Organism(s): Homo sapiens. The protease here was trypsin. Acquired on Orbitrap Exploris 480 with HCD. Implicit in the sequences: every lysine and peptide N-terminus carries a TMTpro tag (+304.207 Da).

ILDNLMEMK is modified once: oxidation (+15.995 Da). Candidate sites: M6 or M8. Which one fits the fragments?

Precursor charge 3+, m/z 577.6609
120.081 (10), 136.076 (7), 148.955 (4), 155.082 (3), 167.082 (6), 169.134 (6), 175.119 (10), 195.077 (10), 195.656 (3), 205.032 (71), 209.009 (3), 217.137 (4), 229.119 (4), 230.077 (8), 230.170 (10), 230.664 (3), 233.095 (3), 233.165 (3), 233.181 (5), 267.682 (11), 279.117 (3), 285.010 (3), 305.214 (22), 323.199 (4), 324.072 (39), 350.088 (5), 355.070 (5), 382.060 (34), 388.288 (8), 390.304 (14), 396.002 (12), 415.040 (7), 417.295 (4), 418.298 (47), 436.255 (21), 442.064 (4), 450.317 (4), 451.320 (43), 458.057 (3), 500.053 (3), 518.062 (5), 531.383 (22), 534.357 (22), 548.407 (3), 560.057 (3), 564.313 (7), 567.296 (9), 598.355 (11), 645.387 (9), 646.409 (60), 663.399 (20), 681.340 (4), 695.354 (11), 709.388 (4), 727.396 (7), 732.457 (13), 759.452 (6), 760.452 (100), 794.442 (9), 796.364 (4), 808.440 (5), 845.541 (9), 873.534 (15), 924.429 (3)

The assignment to M8 agrees with y_2 at 598.355 and y_3 at 727.396, while the assignment to M6 does not. The site is M8, that is, ILDNLMEM[+15.9949]K.

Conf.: secure, 99%
Assigned peaks: 451.320 [y_1], 598.355 [y_2], 727.396 [y_3], 418.298 [b_1], 531.383 [b_2], 646.409 [b_3], 760.452 [b_4], 873.534 [b_5], 534.357 [y_2-64], 663.399 [y_3-64], 709.388 [y_3-18], 794.442 [y_4-64], 390.304 [a_1], 732.457 [a_4], 845.541 [a_5], 305.214 [whole tag]